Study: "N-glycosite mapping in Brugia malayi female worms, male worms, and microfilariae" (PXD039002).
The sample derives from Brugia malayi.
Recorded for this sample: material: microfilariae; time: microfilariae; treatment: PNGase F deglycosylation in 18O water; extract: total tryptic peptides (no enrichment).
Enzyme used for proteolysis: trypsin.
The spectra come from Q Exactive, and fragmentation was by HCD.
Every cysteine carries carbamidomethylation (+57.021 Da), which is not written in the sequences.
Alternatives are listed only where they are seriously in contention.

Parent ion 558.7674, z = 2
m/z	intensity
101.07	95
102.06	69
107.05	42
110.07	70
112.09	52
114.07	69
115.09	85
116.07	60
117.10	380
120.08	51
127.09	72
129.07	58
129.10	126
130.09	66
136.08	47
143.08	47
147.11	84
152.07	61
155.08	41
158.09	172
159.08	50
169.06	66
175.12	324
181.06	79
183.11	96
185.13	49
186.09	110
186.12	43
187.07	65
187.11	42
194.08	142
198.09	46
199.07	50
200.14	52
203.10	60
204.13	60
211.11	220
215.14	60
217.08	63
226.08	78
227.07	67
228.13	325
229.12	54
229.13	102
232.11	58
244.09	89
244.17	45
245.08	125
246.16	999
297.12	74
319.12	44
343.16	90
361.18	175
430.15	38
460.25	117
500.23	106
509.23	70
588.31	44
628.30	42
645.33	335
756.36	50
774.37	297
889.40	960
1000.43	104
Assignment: VQDEGQVDAR
Confidence: confident
Modified residues: none; Elemental formula: C44H73N15O19; Monoisotopic mass: 1115.5207 Da; Mass error: -0.4 ppm; Share of listed intensity explained: 69%; Cleavages seen: 9 of 9; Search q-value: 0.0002; From protein: protein-disulfide reductase (Bm1_31550, A0A0K0J682); Residues: 145-154; Protein's organism: Brugia malayi; Order taken from the database: none
Matched peaks:
- y2, 246.16
- y8, 889.40
- y6, 645.33
- b2, 228.13
- y1, 175.12
- y7, 774.37
- b2-NH3, 211.11
- y3, 361.18
- y1-NH3, 158.09
- internal DE, 245.08
- y4, 460.25
- internal GQ, 186.09
- y9-H2O++, 500.23
- y9-NH3, 1000.43
- y2-NH3, 229.13
- immonium Q, 101.07
- b3, 343.16
- internal QD, 244.09
- y9++, 509.23
- immonium E, 102.06
- internal DE-H2O, 227.07
- internal EG-H2O, 169.06
- internal EG, 187.07
- internal DE-CO, 217.08
- immonium R-NH3, 112.09
- a2, 200.14
- internal EG-CO, 159.08
- y5, 588.31
- y6-NH3, 628.30
- internal QDEG, 430.15